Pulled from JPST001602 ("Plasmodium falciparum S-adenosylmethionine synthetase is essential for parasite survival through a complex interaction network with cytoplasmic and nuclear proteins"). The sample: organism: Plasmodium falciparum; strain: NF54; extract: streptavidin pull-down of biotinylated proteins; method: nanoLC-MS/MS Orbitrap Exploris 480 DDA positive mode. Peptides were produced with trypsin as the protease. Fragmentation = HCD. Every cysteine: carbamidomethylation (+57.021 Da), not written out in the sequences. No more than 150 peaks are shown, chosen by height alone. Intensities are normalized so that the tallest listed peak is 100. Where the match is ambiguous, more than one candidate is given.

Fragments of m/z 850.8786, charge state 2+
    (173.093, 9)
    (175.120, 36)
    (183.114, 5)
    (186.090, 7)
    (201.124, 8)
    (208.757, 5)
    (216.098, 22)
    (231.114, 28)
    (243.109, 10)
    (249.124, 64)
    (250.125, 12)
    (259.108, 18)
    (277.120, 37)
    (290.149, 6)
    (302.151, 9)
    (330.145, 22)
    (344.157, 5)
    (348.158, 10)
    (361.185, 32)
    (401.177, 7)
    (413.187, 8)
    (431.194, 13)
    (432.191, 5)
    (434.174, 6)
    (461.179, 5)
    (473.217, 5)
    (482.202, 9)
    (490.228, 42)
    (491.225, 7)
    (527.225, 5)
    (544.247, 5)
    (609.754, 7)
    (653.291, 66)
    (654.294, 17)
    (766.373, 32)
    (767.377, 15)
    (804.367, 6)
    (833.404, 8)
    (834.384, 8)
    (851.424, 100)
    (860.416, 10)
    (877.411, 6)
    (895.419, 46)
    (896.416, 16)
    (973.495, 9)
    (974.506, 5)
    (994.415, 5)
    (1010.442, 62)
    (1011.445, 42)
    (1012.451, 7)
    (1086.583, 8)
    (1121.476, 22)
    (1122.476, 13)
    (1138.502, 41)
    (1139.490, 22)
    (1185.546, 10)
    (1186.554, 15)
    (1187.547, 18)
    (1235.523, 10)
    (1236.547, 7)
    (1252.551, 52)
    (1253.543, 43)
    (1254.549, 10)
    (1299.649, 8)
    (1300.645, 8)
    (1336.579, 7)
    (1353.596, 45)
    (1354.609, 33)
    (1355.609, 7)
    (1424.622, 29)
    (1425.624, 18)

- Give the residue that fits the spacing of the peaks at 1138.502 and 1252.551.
  gap=114.049; residue=asparagine (N); residue mass=114.043

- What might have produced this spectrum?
  EFATNQDELYEADR
Chance of being right: 99%

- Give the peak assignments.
  175.120: y1 +R, 290.149: y2 +D, 361.185: y3 +A, 490.228: y4 +E, 653.291: y5 +Y, 766.373: y6 +L, 895.419: y7 +E, 1010.442: y8 +D, 1138.502: y9 +Q, 1252.551: y10 +N, 1353.596: y11 +T, 1424.622: y12 +A, 277.120: b2 +EF, 348.158: b3 +A, 344.157: y3-NH3, 877.411: y7-H2O, 1121.476: y9-NH3, 1235.523: y10-NH3, 1336.579: y11-NH3, 259.108: b2-H2O, 330.145: b3-H2O, 431.194: b4-H2O, 249.124: a2, 173.093: internal AT, 216.098: internal TN, 243.109: internal NQ, 250.125: a2 iso1, 654.294: y5 iso1, 767.377: y6 iso1, 896.416: y7 iso1, 1011.445: y8 iso1, 1012.451: y8 iso2, 1122.476: y9-NH3 iso1, 1354.609: y11 iso1, 1355.609: y11 iso2, 1425.624: y12 iso1

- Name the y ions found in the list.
  y1, y2, y3, y4, y5, y6, y7, y8, y9, y10, y11 and y12.